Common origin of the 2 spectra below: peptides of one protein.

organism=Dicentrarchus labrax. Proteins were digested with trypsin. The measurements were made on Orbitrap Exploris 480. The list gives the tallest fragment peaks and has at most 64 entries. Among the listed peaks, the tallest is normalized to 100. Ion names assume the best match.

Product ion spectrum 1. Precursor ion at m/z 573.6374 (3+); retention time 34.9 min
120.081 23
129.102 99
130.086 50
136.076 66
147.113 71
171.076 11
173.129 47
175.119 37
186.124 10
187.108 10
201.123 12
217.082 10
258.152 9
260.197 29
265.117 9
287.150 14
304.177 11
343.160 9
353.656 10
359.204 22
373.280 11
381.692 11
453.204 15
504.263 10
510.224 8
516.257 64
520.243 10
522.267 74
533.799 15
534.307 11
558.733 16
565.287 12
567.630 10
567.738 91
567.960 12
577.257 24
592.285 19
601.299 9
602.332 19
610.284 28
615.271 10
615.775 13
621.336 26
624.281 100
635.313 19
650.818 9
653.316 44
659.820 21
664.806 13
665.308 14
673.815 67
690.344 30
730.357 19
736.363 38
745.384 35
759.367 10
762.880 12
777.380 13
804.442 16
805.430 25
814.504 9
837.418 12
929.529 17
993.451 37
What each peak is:
ion	m/z
y1	147.11
y2	260.20
y3	373.28
y7	814.50
y8	929.53
y9++	533.80
y10++	602.33
b2	304.18
b4	516.26
b5	653.32
b7++	453.20
b8++	510.22
b9++	567.74
b10++	624.28
b11++	673.82
b12++	730.36
y1-H2O	129.10
y1-NH3	130.09
b2-NH3	287.15
b9-H2O++	558.73
b10-H2O++	615.27
b11-H2O++	664.81
b11-NH3++	665.31
precursor-H2O+++	567.63
precursor-NH3+++	567.96
internal NDL	343.16
F immonium	120.08
b10-H2O++ 13C	615.78
Proposed sequence: FRPDHHDNDLVLLK 0.99

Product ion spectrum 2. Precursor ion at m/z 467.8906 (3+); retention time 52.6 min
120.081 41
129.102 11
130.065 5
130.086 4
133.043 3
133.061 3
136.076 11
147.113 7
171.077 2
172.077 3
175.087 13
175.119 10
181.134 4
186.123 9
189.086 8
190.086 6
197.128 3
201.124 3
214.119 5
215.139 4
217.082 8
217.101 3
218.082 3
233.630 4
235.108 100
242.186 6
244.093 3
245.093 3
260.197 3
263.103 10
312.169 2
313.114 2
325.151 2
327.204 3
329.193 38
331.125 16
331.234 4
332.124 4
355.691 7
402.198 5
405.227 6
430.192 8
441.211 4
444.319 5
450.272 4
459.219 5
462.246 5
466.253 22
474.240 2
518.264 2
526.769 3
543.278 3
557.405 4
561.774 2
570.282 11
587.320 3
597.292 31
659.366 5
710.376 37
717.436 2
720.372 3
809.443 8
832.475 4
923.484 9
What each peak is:
ion	m/z
y1	175.12
y3	329.19
y4	466.25
y4++	233.63
y5	597.29
y6	710.38
y6++	355.69
y7	809.44
y7++	405.23
y8	923.48
y8++	462.25
y9++	526.77
y10++	570.28
b2	263.10
y3-NH3	312.17
y10-NH3++	561.77
b2-H2O	245.09
b3-H2O	332.12
a2	235.11
internal NV-CO	186.12
internal SE-CO	189.09
internal NV	214.12
internal SE	217.08
internal EN	244.09
internal SEN-H2O	313.11
internal NVL	327.20
internal SEN	331.13
internal SENV	430.19
F immonium	120.08
Proposed sequence: DFSENVLMHPGR 0.99
Looks chimeric with: KDNTIDC[+57.0215]IIAIK (3+, m/z 468.59): y1 147.11, y2 260.20, y3 331.23, y4 444.32, b4 459.22, y5 557.41, y6 717.44

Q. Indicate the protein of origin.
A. Protein Z, vitamin K-dependent plasma glycoprotein b (A0A8C4HB33).

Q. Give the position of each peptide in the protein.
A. FRPDHHDNDLVLLK (302-315), DFSENVLMHPGR (335-346).

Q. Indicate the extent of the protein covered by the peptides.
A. Of the 568 residues in the protein, the peptides cover 26, or 5%.